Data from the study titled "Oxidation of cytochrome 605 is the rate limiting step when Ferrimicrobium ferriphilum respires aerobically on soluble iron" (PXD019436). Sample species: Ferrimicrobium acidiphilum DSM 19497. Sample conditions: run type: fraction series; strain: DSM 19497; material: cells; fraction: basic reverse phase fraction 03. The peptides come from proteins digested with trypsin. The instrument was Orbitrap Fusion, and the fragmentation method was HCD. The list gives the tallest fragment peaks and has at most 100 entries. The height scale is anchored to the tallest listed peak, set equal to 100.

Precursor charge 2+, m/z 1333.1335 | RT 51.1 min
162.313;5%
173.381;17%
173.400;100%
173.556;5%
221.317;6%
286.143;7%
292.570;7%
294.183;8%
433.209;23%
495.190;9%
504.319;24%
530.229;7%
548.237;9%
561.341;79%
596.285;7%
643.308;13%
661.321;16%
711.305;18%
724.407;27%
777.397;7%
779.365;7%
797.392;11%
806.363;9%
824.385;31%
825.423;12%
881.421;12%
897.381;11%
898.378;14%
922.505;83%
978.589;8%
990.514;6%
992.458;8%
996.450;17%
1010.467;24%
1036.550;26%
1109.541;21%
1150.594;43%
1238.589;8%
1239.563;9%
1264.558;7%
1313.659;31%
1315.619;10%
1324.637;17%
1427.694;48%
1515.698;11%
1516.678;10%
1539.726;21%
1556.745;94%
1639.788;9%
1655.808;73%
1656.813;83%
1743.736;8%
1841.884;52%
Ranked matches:
- IDLGFDYWVENYNNPTYGPLFK (0.99)
PTMs: none | Elemental formula: C128H173N27O36 | Calculated mass: 2664.2537 Da | Error: -0.5 ppm | Explained intensity: 71% | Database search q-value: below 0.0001 | Species: Ferrimicrobium acidiphilum | Termini: one end was not made by the enzyme | Residues the ladder does not order: I1-D6, P15-T16, P19-L20, F21-K22
Peak annotations:
294.183  y2
504.319  y4
561.341  y5
724.407  y6
922.505  y8
1036.550  y9
1150.594  y10
1313.659  y11
1427.694  y12
1556.745  y13
1655.808  y14
1841.884  y15
661.321  b6
824.385  b7
1010.467  b8
1109.541  b9
1238.589  b10
1515.698  b12
1539.726  y13-NH3
643.308  b6-H2O
992.458  b8-H2O
1324.637  precursor-NH3 2+
286.143  DLG internal
433.209  DLGF internal
1656.813  y14 iso1